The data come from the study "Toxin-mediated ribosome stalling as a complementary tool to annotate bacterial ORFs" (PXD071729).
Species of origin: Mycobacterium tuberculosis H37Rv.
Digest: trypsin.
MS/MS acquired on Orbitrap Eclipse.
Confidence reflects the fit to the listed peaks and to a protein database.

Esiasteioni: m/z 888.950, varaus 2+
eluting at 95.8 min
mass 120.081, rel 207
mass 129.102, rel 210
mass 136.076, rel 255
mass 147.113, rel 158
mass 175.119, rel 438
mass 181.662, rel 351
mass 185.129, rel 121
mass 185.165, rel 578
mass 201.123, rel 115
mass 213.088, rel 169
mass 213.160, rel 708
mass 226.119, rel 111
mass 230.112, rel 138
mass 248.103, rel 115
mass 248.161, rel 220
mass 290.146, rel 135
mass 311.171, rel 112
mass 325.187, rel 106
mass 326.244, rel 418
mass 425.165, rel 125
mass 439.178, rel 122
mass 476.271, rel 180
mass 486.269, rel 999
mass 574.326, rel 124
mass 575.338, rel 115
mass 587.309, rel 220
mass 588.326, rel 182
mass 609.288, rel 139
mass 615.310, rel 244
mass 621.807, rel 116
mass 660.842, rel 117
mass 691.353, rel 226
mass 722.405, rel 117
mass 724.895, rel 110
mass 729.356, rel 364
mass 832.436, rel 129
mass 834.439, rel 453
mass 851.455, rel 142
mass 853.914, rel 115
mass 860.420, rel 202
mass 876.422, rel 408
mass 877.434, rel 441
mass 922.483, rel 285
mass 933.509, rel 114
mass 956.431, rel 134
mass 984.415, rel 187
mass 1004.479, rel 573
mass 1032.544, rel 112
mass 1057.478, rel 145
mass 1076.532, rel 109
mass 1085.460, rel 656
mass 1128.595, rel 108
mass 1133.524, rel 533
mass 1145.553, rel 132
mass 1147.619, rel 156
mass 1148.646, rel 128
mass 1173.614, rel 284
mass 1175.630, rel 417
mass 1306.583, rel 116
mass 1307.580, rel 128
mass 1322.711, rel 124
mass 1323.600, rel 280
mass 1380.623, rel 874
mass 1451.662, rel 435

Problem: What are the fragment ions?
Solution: 175.119 = y1; 290.146 = y2; 486.269 = y4; 615.310 = y5; 729.356 = y6; 876.422 = y7; 1004.479 = y8; 1133.524 = y9; 1323.600 = y10; 1380.623 = y11; 1451.662 = y12; 213.160 = b2; 326.244 = b3; 1306.583 = y10-NH3; 185.165 = a2; 185.129 = internal LA; 248.103 = internal GW(kyn); 120.081 = immonium F; 1307.580 = y10-NH3 iso1

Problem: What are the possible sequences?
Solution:
  VLLAGW(kyn)EQFNEPVDR, probability 90%

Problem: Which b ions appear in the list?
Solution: b2 and b3.

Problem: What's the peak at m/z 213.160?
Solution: That's b2 at m/z 213.160, in other words the first 2 residues (VL), charge 1+.

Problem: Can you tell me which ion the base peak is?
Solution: The signal at m/z 486.269 is annotated y4: the last 4 residues (PVDR), charge 1+.